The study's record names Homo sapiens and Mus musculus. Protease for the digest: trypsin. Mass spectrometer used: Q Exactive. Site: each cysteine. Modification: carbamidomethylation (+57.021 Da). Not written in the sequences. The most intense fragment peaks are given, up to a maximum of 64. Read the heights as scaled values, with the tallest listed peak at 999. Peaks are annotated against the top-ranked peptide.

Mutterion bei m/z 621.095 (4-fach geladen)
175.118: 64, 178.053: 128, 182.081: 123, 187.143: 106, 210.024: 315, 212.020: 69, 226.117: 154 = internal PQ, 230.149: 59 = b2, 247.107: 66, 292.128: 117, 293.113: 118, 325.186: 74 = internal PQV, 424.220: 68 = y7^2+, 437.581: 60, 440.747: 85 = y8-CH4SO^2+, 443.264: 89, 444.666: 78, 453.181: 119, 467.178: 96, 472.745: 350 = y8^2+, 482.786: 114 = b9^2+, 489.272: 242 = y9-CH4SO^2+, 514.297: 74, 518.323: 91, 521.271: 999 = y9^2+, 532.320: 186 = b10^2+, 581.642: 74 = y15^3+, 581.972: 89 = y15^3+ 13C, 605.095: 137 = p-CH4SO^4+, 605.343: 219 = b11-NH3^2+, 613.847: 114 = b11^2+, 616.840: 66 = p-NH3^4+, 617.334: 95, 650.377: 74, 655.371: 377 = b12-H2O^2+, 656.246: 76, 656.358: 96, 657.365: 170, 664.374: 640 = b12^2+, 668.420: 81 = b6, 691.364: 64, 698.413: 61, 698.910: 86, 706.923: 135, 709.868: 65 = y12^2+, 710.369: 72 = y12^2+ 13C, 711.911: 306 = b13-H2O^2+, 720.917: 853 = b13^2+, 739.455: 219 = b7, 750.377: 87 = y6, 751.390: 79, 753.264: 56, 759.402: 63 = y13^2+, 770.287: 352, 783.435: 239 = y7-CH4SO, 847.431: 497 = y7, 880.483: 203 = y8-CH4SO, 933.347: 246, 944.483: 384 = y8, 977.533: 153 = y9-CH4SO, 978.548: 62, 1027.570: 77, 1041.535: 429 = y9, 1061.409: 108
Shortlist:
1. TKGRPKAPQVYTIPPPKEQM[Oxidation]AK | firm
Bond coverage: 11 of 21
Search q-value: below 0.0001
Measured neutral mass: 2480.351 Da
Residues the ladder does not order: T1-K2, G3-K6, P8-Q9, K17-K22